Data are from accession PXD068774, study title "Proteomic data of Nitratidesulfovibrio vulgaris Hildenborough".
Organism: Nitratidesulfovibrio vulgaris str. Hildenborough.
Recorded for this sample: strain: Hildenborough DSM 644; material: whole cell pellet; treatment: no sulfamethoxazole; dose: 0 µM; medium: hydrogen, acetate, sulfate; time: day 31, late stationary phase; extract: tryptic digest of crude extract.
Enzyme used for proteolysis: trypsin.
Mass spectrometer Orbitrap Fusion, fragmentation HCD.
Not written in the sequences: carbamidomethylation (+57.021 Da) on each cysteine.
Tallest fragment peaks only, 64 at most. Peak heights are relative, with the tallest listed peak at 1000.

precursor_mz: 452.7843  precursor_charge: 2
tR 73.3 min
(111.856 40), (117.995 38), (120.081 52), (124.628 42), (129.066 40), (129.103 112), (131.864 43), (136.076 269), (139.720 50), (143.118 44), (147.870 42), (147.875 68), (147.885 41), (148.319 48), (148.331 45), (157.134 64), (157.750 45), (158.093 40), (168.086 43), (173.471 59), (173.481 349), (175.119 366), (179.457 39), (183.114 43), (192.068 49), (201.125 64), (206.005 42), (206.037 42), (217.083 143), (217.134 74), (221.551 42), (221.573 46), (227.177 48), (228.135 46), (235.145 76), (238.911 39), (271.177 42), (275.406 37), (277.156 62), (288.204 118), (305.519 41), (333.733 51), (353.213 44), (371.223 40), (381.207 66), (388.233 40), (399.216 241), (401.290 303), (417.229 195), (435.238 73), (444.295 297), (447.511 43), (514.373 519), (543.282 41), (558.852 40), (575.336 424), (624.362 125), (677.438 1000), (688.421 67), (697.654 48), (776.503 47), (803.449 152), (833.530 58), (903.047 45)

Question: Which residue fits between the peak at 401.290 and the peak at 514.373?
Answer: Difference 113.083, in line with leucine or isoleucine (L/I) (residue mass 113.084).

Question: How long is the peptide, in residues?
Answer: Peptide length = 8 residues.

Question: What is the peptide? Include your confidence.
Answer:
1. AGVYLILR [high, 99%]

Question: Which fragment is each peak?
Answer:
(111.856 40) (?), (117.995 38) (?), (120.081 52) (?), (124.628 42) (?), (129.066 40) (b2+), (129.103 112) (?), (131.864 43) (?), (136.076 269) (immonium Y), (139.720 50) (?), (143.118 44) (?), (147.870 42) (?), (147.875 68) (?), (147.885 41) (?), (148.319 48) (?), (148.331 45) (?), (157.134 64) (?), (157.750 45) (?), (158.093 40) (y1-NH3+), (168.086 43) (?), (173.471 59) (?), (173.481 349) (?), (175.119 366) (y1+), (179.457 39) (?), (183.114 43) (?), (192.068 49) (?), (201.125 64) (?), (206.005 42) (?), (206.037 42) (?), (217.083 143) (?), (217.134 74) (?), (221.551 42) (?), (221.573 46) (?), (227.177 48) (internal LI), (228.135 46) (b3+), (235.145 76) (?), (238.911 39) (?), (271.177 42) (y2-NH3+), (275.406 37) (?), (277.156 62) (internal YL), (288.204 118) (y2+), (305.519 41) (?), (333.733 51) (?), (353.213 44) (?), (371.223 40) (?), (381.207 66) (?), (388.233 40) (?), (399.216 241) (?), (401.290 303) (y3+), (417.229 195) (?), (435.238 73) (?), (444.295 297) (?), (447.511 43) (?), (514.373 519) (y4+), (543.282 41) (?), (558.852 40) (?), (575.336 424) (?), (624.362 125) (?), (677.438 1000) (y5+), (688.421 67) (?), (697.654 48) (?), (776.503 47) (y6+), (803.449 152) (?), (833.530 58) (y7+), (903.047 45) (?)

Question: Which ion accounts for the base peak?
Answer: m/z 677.438 is assigned as y5+, that is, the last 5 residues (YLILR), charge 1+.